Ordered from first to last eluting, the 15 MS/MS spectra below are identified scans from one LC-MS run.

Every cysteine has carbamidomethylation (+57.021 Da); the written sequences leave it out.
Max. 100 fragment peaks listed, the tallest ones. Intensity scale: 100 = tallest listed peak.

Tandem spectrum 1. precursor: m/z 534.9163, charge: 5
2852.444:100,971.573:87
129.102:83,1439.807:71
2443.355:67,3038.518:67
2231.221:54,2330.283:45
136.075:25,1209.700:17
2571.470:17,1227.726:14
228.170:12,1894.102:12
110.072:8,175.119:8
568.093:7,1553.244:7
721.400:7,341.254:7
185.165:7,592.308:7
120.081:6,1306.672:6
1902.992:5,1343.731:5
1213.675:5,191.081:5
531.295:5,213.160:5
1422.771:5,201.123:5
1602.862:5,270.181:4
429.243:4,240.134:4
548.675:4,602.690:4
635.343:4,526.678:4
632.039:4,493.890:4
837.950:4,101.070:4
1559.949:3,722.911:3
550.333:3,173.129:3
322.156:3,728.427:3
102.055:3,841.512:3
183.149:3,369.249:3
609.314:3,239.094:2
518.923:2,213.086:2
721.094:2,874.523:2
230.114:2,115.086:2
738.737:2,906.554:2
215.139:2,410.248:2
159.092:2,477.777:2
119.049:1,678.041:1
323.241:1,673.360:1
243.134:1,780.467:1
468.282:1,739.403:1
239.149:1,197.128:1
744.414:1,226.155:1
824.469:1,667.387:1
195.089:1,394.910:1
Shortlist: {"VKIVTVKTQAYPDQKPGTSGLRKR": "99%"}
Annotation: 101.07 [Imm-Q], 136.08 [Imm-Y], 173.13 [VT-CO internal], 175.12 [y1], 185.17 [IV-CO internal], 201.12 [VT internal], 213.09 [PD internal], 213.16 [IV internal], 226.16 [KP internal], 228.17 [b2], 230.11 [TQ internal], 323.24 [b3-H2O], 341.25 [b3], 429.24 [y8-NH3²⁺], 477.78 [y9-NH3²⁺], 550.33 [y10²⁺], 744.41 [y20³⁺], 874.52 [y8], 971.57 [y9], 1209.70 [y11-H2O], 1213.68 [y22-NH3²⁺], 1227.73 [y11], 1422.77 [y13-NH3], 1439.81 [y13], 1602.86 [y14], 1902.99 [y17], 2231.22 [y20], 2330.28 [y21], 2443.36 [y22], 2571.47 [y23]

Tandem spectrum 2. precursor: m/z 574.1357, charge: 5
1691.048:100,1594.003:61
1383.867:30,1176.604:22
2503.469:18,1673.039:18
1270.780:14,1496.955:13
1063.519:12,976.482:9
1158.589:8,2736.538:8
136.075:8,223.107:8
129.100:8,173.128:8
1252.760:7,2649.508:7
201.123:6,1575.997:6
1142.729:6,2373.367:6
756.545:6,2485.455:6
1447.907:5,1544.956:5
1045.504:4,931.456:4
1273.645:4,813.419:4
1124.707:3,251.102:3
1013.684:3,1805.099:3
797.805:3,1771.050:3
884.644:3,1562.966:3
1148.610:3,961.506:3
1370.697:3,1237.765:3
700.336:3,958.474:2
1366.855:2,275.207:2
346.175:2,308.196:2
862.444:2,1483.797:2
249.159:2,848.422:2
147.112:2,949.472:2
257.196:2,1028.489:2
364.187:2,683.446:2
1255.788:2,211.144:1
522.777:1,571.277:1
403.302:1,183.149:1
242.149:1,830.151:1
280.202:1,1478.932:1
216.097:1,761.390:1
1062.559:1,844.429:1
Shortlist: {"ISYLQREATNPPIIQEEKPKKKKK": "99%"}
Annotation: 136.08 [Imm-Y], 147.11 [y1], 173.13 [a2], 183.15 [PI-CO internal], 201.12 [b2], 211.14 [PI internal], 216.10 [TN internal], 223.11 [SY-CO internal], 242.15 [LQ internal], 251.10 [SY internal], 257.20 [y2-H2O], 275.21 [y2], 308.20 [PPI internal], 346.18 [b3-H2O], 364.19 [b3], 403.30 [y3], 522.78 [b9-H2O²⁺], 756.55 [y6], 884.64 [y7], 961.51 [b8], 1013.68 [y8], 1062.56 [b9], 1124.71 [y9-H2O], 1142.73 [y9], 1148.61 [a10], 1158.59 [b10-H2O], 1176.60 [b10], 1252.76 [y10-H2O], 1270.78 [y10], 1273.65 [b11], 1370.70 [b12], 1383.87 [y11], 1478.93 [y12-H2O], 1483.80 [b13], 1496.96 [y12], 1576.00 [y13-H2O], 1594.00 [y13], 1673.04 [y14-H2O], 1691.05 [y14], 1805.10 [y15], 2373.37 [y20-NH3], 2485.46 [y21-H2O], 2503.47 [y21], 2649.51 [y22-NH3], 2736.54 [y23-NH3]

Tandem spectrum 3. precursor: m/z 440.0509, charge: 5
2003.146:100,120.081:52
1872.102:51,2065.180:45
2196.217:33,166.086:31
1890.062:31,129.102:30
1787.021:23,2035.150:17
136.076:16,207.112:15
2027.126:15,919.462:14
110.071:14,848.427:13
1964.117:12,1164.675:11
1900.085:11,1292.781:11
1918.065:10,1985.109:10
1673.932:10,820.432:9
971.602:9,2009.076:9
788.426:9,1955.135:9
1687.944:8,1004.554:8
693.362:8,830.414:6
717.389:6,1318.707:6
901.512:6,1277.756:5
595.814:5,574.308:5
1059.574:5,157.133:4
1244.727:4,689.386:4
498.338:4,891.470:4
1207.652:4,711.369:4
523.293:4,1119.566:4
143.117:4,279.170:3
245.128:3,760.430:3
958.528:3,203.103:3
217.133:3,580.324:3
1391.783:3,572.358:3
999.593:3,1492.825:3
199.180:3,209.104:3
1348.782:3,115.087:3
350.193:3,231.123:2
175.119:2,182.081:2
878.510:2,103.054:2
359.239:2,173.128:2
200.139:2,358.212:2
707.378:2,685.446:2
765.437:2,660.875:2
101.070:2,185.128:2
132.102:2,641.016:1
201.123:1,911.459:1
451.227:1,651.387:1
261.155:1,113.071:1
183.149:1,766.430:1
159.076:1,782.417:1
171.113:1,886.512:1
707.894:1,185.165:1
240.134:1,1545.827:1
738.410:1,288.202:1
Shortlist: {"MSRAKHHAISAKLNKPFLF": "99%"}
Annotation: 110.07 [Imm-H], 120.08 [Imm-F], 166.09 [y1], 279.17 [y2], 358.21 [PFL internal], 451.23 [b8-H2O²⁺], 523.29 [y4], 574.31 [b5], 595.81 [b11²⁺], 651.39 [y5], 693.36 [b6-H2O], 707.89 [b13-NH3²⁺], 711.37 [b6], 765.44 [y6], 820.43 [a7], 830.41 [b7-H2O], 848.43 [b7], 878.51 [y7], 891.47 [a8], 919.46 [b8], 1119.57 [b10], 1164.68 [y10], 1277.76 [y11], 1318.71 [b12], 1348.78 [y12], 1545.83 [b14], 1673.93 [b15], 1890.06 [a17], 1918.07 [b17], 2065.18 [y18], 2196.22 [precursor]

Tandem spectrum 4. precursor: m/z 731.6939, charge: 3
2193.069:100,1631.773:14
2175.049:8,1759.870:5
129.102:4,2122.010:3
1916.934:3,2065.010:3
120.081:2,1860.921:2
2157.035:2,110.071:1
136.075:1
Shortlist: {"AGFGTKGSSSSMTSRVYQVSR": "90%"}
Annotation: 120.08 [Imm-F], 136.08 [Imm-Y], 1631.77 [y15], 1759.87 [y16], 1860.92 [y17], 2065.01 [y19], 2122.01 [y20], 2193.07 [precursor]

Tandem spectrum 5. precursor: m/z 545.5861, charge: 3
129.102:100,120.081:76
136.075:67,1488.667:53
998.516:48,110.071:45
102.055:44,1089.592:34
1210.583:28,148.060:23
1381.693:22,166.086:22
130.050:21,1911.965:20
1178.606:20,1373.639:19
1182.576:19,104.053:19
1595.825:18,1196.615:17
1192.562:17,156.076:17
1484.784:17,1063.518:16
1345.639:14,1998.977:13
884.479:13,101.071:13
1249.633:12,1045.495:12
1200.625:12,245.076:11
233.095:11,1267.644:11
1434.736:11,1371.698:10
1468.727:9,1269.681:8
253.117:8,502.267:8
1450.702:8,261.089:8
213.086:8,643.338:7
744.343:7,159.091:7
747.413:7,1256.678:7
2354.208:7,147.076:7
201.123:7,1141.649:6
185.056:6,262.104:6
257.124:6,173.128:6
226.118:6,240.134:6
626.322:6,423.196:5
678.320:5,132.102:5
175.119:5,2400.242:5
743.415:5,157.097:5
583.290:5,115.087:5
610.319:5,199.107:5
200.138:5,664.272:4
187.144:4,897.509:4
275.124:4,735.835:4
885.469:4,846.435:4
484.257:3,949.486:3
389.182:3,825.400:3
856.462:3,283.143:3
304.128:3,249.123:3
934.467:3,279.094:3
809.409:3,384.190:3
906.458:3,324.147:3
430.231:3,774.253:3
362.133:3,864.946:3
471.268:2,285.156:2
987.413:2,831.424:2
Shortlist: {"MEKIWHHTFYNE": "99%"}
Annotation: 102.06 [Imm-E], 104.05 [Imm-M], 110.07 [Imm-H], 120.08 [Imm-F], 130.05 [y1-H2O], 136.08 [Imm-Y], 148.06 [y1], 159.09 [Imm-W], 233.10 [a2], 245.08 [y2-NH3], 261.09 [b2], 262.10 [y2], 389.18 [b3], 484.26 [b4-H2O], 502.27 [b4], 678.32 [b10-H2O²⁺], 735.84 [b11-NH3²⁺], 744.34 [b11²⁺], 825.40 [b6], 1045.50 [b8-H2O], 1063.52 [b8], 1182.58 [a9], 1192.56 [b9-H2O], 1210.58 [b9], 1345.64 [a10], 1373.64 [b10]

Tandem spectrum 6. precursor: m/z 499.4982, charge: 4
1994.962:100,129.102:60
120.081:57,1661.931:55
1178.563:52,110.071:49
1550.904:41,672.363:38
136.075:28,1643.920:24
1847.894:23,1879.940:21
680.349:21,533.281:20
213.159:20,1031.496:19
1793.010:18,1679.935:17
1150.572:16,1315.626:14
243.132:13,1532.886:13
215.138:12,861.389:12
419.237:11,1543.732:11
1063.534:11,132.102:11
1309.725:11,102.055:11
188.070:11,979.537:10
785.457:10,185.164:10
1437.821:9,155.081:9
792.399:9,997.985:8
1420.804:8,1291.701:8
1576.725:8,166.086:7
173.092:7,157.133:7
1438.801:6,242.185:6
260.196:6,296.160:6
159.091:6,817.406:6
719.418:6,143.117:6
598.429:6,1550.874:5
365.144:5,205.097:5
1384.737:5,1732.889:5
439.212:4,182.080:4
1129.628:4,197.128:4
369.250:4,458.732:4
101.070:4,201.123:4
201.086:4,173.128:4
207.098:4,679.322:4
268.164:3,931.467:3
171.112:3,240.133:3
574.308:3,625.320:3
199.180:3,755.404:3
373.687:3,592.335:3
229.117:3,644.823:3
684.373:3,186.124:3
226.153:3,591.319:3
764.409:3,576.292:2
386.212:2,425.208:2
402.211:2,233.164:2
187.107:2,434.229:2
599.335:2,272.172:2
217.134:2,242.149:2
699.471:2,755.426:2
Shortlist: {"DFRRGNDVAFHFNPRF": "99%"}
Annotation: 110.07 [Imm-H], 120.08 [Imm-F], 166.09 [y1], 373.69 [b6²⁺], 402.21 [y3-NH3], 419.24 [y3], 439.21 [b11³⁺], 533.28 [y4], 680.35 [y5], 817.41 [y6], 861.39 [b7], 931.47 [y15-H2O²⁺], 997.99 [precursor²⁺], 1031.50 [b9], 1150.57 [a10], 1178.56 [b10], 1315.63 [b11], 1576.73 [b13], 1732.89 [y14], 1879.94 [y15], 1994.96 [precursor]

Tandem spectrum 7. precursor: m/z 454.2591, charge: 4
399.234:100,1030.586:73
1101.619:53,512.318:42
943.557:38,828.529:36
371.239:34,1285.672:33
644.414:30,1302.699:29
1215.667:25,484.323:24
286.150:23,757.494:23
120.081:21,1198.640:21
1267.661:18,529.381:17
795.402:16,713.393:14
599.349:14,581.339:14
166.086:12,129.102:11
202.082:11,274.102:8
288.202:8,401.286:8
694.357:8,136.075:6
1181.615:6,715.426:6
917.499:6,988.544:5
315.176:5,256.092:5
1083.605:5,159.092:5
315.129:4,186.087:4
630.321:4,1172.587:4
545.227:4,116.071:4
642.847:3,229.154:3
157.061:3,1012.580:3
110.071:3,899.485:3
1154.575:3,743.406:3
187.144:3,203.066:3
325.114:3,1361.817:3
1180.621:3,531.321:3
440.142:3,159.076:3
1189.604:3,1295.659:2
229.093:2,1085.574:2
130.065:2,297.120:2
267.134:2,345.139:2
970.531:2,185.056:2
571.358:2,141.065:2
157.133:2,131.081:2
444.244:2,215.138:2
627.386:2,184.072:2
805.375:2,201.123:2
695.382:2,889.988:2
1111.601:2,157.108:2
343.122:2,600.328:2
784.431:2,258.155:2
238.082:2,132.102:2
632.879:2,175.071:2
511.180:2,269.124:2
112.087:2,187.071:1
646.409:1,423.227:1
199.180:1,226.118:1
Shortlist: {"RELISNASDALDKIRL": "99%"}
Annotation: 112.09 [Imm-R-NH3], 131.08 [AS-CO internal], 132.10 [y1], 141.07 [AS-H2O internal], 159.08 [AS internal], 175.07 [SD-CO internal], 184.07 [SN-H2O internal], 185.06 [SD-H2O internal], 186.09 [NA internal], 187.07 [DA internal], 201.12 [IS internal], 202.08 [SN internal], 203.07 [SD internal], 256.09 [ASD-H2O internal], 258.16 [a2], 269.12 [b2-NH3], 274.10 [ASD internal], 286.15 [b2], 288.20 [y2], 345.14 [ASDA internal], 371.24 [a3], 399.23 [b3], 401.29 [y3], 484.32 [a4], 512.32 [b4], 529.38 [y4], 571.36 [a5], 581.34 [b5-H2O], 599.35 [b5], 627.39 [y5-NH3], 642.85 [y12-H2O²⁺], 644.41 [y5], 695.38 [b6-H2O], 713.39 [b6], 757.49 [y6], 784.43 [b7], 828.53 [y7], 943.56 [y8], 1012.58 [y9-H2O], 1030.59 [y9], 1083.61 [y10-H2O], 1101.62 [y10], 1198.64 [y11-NH3], 1215.67 [y11], 1285.67 [y12-NH3], 1302.70 [y12]

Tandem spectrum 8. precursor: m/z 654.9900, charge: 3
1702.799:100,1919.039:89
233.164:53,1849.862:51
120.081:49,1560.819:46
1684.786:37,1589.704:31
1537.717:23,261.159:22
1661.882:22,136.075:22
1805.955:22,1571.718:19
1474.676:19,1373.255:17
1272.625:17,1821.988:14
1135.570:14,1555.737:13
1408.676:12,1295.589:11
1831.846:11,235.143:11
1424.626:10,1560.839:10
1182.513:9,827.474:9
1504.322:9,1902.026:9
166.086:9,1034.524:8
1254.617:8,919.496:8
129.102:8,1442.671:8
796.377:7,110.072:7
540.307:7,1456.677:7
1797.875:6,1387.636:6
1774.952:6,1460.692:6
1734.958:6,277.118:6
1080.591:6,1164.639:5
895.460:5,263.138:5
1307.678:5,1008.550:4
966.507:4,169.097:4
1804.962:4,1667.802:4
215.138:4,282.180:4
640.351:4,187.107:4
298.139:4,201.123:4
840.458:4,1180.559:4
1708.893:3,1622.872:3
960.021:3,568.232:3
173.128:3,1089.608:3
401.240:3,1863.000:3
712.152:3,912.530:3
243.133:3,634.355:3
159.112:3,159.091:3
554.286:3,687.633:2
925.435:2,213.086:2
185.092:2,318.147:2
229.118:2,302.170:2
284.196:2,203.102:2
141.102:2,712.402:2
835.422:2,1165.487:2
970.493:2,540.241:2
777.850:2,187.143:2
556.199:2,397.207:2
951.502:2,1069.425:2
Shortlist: {"IFIDSDHTDNQRILEF": "99%"}
Annotation: 110.07 [Imm-H], 120.08 [Imm-F], 166.09 [y1], 201.12 [ID-CO internal], 215.14 [LE-CO internal], 229.12 [ID internal], 233.16 [a2], 243.13 [LE internal], 261.16 [b2], 277.12 [y2-H2O], 919.50 [y7], 925.44 [y15²⁺], 1034.52 [y8], 1135.57 [y9], 1254.62 [y10-H2O], 1272.63 [y10], 1442.67 [b12], 1456.68 [y12-H2O], 1474.68 [y12], 1555.74 [b13], 1571.72 [y13-H2O], 1589.70 [y13], 1684.79 [y14-H2O], 1702.80 [y14], 1797.88 [b15], 1831.85 [y15-H2O], 1849.86 [y15]

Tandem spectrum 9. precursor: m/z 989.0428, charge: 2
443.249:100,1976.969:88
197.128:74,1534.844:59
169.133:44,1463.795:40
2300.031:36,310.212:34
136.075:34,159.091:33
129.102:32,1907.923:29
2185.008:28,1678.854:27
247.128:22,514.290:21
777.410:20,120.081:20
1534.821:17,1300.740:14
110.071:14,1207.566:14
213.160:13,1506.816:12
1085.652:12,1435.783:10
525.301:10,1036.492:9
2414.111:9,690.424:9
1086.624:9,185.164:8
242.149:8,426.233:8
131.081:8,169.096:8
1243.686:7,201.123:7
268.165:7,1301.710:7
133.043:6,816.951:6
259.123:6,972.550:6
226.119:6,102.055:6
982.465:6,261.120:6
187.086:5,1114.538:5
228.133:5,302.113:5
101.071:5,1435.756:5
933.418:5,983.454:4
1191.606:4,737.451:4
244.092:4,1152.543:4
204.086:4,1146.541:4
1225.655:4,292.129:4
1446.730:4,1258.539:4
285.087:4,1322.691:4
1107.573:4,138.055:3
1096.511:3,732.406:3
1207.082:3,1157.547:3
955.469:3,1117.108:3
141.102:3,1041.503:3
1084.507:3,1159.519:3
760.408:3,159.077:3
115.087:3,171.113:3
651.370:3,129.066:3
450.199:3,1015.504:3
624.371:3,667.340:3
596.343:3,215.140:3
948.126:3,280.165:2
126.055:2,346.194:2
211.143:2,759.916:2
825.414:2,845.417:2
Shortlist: {"VIILNHPGQISAGYAPVLD": "99%"}
Annotation: 101.07 [Imm-Q], 110.07 [Imm-H], 136.08 [Imm-Y], 185.16 [a2], 213.16 [b2], 247.13 [y2], 268.17 [APV internal], 292.13 [AGY internal], 310.21 [PVL internal], 346.19 [y3], 443.25 [y4], 514.29 [y5], 690.42 [b6], 732.41 [b14²⁺], 972.55 [b9], 1085.65 [b10], 1300.74 [b13], 1463.80 [b14], 1534.84 [b15]

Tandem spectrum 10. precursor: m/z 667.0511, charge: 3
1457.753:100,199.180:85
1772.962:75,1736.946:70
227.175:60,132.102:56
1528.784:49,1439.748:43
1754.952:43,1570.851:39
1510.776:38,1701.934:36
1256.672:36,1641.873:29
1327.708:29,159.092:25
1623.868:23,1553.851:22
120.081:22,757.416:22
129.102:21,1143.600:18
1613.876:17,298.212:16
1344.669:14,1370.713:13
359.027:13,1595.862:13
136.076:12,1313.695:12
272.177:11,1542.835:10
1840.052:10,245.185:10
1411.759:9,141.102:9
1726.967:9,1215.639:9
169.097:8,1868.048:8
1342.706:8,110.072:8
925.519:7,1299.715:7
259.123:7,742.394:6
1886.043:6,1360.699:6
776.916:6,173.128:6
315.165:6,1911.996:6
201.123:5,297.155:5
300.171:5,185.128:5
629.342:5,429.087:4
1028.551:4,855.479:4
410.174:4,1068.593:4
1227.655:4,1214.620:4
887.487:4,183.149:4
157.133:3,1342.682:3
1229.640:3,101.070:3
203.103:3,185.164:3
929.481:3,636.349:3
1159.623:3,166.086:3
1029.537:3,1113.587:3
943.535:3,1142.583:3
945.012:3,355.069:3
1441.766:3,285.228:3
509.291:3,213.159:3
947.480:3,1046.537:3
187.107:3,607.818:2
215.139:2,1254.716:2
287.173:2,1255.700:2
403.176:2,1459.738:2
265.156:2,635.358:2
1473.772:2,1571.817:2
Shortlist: {"IIAPPERKYSVWIGGSIL": "90%"}
Annotation: 132.10 [y1], 136.08 [Imm-Y], 159.09 [Imm-W], 199.18 [a2], 227.18 [b2], 245.19 [y2], 298.21 [b3], 315.17 [IGGS internal], 925.52 [b17-H2O²⁺], 943.54 [y17²⁺], 1254.72 [b11], 1701.93 [y15], 1726.97 [a16], 1736.95 [b16-H2O], 1754.95 [b16], 1772.96 [y16], 1840.05 [a17], 1868.05 [b17], 1886.04 [y17]

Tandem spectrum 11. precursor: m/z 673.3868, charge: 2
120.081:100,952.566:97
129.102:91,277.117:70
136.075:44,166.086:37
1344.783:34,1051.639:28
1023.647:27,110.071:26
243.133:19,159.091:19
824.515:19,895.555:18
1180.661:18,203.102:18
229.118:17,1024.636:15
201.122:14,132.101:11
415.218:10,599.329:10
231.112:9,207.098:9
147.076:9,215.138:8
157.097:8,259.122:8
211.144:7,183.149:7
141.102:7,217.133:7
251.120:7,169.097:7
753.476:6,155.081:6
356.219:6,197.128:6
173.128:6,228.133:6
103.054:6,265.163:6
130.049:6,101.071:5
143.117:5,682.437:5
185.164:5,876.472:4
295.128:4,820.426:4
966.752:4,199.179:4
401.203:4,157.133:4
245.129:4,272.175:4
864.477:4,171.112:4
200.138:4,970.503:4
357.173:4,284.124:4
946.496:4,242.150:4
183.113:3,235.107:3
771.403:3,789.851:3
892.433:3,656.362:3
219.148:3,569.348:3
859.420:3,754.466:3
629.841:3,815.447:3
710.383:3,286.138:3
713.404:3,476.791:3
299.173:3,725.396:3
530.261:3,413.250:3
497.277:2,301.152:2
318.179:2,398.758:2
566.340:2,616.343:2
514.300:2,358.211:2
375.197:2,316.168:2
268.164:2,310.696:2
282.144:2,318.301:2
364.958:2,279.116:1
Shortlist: {"IRWLLAAAGVEF": "99%"}
Annotation: 120.08 [Imm-F], 129.10 [GV-CO internal], 157.10 [GV internal], 159.09 [Imm-W], 166.09 [y1], 201.12 [VE-CO internal], 228.13 [AGV internal], 229.12 [VE internal], 277.12 [y2-H2O], 286.14 [GVE internal], 295.13 [y2], 299.17 [AAGV internal], 357.17 [AGVE internal], 476.79 [b9²⁺], 569.35 [b4], 682.44 [b5], 753.48 [b6], 824.52 [b7], 895.56 [b8], 952.57 [b9], 1023.65 [a10], 1051.64 [b10], 1180.66 [b11]

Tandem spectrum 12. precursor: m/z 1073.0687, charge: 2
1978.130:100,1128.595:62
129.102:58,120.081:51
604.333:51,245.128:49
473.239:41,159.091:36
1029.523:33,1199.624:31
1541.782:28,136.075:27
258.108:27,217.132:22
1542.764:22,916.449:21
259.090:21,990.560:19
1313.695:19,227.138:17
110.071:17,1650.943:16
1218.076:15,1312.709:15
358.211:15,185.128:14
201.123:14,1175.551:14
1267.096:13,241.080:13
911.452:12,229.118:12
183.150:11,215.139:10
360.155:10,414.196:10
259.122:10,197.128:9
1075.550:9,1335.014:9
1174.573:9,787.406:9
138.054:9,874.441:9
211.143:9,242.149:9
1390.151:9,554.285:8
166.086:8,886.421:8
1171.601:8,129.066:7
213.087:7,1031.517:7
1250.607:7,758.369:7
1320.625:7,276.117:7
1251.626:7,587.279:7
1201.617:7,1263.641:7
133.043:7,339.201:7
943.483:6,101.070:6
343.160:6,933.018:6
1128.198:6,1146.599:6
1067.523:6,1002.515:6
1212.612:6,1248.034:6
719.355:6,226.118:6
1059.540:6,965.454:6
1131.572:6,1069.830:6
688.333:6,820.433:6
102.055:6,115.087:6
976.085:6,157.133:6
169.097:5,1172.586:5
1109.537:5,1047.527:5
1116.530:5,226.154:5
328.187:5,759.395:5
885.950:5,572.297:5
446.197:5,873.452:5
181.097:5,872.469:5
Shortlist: {"AAICSGKVEIVAINDPFIDL": "90%"}
Annotation: 102.06 [Imm-E], 115.09 [a2], 120.08 [Imm-F], 133.04 [Imm-C(cam)], 229.12 [y2-H2O], 343.16 [IND internal], 358.21 [PFI internal], 414.20 [AIND internal], 604.33 [y5], 688.33 [b7], 719.36 [y6], 787.41 [b8], 916.45 [b9], 1029.52 [b10], 1128.60 [b11], 1199.62 [b12], 1312.71 [b13], 1541.78 [b15]

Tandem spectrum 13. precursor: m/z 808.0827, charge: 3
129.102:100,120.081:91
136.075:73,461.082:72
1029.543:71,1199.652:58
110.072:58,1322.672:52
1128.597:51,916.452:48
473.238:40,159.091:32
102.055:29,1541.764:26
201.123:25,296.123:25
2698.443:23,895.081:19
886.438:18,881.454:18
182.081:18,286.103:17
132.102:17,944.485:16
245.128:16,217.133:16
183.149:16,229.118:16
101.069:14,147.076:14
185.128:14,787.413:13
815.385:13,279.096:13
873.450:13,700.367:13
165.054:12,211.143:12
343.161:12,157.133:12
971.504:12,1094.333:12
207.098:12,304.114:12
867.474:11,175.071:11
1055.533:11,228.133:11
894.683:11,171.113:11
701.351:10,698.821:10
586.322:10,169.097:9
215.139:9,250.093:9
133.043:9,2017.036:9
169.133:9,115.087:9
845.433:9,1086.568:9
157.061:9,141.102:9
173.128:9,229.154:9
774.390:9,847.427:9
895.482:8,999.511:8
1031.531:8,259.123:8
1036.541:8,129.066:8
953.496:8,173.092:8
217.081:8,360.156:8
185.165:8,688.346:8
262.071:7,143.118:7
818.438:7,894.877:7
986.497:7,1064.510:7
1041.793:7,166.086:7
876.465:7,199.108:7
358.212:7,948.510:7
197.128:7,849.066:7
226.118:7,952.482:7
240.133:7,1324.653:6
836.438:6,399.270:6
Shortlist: {"AAICSGKVEIVAINDPFIDLNY": "90%"}
Annotation: 102.06 [Imm-E], 115.09 [a2], 120.08 [Imm-F], 133.04 [Imm-C(cam)], 136.08 [Imm-Y], 182.08 [y1], 279.10 [y2-NH3], 296.12 [y2], 343.16 [IND internal], 358.21 [PFI internal], 360.16 [DPF internal], 473.24 [DPFI internal], 586.32 [PFIDL internal], 688.35 [b7], 700.37 [PFIDLN internal], 787.41 [b8], 881.45 [y7], 916.45 [b9], 1029.54 [b10], 1055.53 [b20-NH3²⁺], 1128.60 [b11], 1199.65 [b12]

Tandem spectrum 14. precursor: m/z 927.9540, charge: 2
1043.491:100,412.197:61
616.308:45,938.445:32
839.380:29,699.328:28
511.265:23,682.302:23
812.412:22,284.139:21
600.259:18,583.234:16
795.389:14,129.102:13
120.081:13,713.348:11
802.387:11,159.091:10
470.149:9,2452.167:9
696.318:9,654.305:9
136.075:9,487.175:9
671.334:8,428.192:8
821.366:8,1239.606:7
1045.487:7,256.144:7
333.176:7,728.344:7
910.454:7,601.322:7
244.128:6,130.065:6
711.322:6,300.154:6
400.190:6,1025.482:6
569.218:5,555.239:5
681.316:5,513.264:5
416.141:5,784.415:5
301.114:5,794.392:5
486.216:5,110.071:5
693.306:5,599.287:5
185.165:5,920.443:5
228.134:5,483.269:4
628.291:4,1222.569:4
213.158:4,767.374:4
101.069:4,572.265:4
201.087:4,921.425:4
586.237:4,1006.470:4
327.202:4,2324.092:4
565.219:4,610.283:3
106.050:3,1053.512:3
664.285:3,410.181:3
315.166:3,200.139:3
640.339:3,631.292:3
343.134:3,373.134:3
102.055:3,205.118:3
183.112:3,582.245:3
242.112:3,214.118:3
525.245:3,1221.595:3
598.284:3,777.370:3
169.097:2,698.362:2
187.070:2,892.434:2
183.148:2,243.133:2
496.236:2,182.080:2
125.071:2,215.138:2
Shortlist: {"IVNGEDAIPGSWPWQVS": "99%"}
Annotation: 101.07 [Imm-Q], 102.06 [Imm-E], 106.05 [y1], 159.09 [Imm-W], 185.17 [a2], 205.12 [y2], 213.16 [b2], 242.11 [PGS internal], 300.15 [DAI internal], 301.11 [NGE internal], 315.17 [y3-H2O], 327.20 [b3], 333.18 [y3], 373.13 [GEDA internal], 412.20 [PWQ internal], 416.14 [NGED internal], 428.19 [PGSW internal], 496.24 [b5-NH3], 511.27 [PWQV internal], 513.26 [b5], 525.25 [PGSWP internal], 599.29 [y5-NH3], 610.28 [b6-H2O], 616.31 [y5], 628.29 [b6], 671.33 [a7], 681.32 [b7-H2O], 682.30 [b7-NH3], 699.33 [b7], 711.32 [PGSWPW internal], 784.42 [a8], 795.39 [b8-NH3], 802.39 [y6], 812.41 [b8], 892.43 [b9-NH3], 1025.48 [y9-H2O], 1043.49 [y9], 1053.51 [b11], 1221.60 [b12-H2O], 1222.57 [b12-NH3], 1239.61 [b12]

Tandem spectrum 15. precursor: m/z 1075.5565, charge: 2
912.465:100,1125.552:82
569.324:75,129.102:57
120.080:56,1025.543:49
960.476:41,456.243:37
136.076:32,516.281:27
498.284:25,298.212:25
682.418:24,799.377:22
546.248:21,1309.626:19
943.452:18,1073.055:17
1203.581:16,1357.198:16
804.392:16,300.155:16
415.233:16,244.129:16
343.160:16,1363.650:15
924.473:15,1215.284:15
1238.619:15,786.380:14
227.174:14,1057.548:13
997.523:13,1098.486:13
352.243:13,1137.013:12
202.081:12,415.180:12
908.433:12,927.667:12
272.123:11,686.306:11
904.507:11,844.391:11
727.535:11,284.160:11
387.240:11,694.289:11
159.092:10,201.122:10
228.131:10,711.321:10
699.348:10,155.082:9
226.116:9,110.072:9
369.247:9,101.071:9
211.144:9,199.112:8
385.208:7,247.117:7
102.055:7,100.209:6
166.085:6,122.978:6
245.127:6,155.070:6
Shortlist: {"LLAAEAIDDIPFGITSNSGVF": "99%"}
Annotation: 102.06 [Imm-E], 120.08 [Imm-F], 166.09 [y1], 226.12 [SGV-H2O internal], 227.17 [b2], 244.13 [SGV internal], 272.12 [AAE internal], 298.21 [b3], 300.16 [AID internal], 343.16 [AAEA internal], 369.25 [b4], 385.21 [LAAE internal], 415.18 [AIDD internal], 415.23 [IPFG internal], 498.28 [b5], 516.28 [PFGIT internal], 569.32 [b6], 682.42 [b7], 694.29 [y7-NH3], 711.32 [y7], 912.47 [b9], 1025.54 [b10], 1125.55 [y11], 1238.62 [y12]

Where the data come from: Sample source (organism): Mus musculus. Sample details: extract: 80% acetonitrile supernatant, HLB solid phase extraction, reduced and alkylated peptides. No protease was used to prepare these peptides. The data come from Q Exactive.